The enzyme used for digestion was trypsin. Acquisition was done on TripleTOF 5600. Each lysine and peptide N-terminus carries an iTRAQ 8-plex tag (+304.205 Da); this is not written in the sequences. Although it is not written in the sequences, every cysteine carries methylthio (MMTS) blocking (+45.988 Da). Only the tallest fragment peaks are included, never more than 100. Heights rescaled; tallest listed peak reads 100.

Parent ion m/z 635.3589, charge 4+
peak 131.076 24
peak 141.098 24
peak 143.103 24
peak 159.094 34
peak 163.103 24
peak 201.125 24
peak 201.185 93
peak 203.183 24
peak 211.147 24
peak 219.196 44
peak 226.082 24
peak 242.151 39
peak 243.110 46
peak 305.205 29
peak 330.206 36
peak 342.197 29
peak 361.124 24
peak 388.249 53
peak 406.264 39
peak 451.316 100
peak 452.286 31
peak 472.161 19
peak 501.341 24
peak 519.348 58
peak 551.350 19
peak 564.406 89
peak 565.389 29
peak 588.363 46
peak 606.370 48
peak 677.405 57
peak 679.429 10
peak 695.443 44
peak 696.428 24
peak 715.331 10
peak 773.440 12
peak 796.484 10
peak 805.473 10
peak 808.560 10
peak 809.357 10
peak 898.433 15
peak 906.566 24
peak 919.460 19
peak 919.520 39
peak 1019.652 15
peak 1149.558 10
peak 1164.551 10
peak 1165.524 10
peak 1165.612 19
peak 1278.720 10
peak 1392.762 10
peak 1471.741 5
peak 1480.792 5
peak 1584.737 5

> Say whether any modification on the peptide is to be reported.
Modifications to report: none.

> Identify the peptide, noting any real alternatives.
TISAQNMDILQNPLMIK (firm, 99%)

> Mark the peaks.
406.264 (b1), 451.316 (y1), 501.341 (b2-H2O), 519.348 (b2), 564.406 (y2), 588.363 (b3-H2O), 606.370 (b3), 677.405 (b4), 695.443 (y3), 805.473 (b5), 919.520 (b6)